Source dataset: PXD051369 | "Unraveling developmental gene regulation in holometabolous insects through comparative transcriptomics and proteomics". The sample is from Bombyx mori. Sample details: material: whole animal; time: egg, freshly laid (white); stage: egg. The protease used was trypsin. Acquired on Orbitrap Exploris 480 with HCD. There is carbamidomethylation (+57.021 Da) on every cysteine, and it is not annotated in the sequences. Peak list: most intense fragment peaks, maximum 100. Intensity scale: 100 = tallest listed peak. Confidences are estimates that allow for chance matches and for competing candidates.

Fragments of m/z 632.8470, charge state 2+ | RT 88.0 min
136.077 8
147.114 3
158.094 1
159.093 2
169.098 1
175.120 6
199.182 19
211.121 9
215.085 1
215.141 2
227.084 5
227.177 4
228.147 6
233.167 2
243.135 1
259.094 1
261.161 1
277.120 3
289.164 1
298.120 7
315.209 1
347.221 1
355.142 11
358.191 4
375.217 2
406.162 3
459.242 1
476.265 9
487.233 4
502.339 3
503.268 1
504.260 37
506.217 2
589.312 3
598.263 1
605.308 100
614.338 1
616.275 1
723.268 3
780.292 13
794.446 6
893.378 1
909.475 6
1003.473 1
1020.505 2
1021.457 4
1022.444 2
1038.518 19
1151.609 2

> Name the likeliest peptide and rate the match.
* LIEDYETIIR | 99%

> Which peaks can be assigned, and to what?
Imm-Y (136.077); y1-NH3 (158.094); y1 (175.120); a2 (199.182); b2 (227.177); y4 (502.339); y6 (794.446); y7 (909.475); y8-H2O (1020.505); y8 (1038.518); y9 (1151.609)

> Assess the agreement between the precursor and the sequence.
The deviation from the calculated m/z of 632.8428 is +6.6 ppm.

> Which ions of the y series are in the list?
y1, y4, y6, y7, y8 and y9.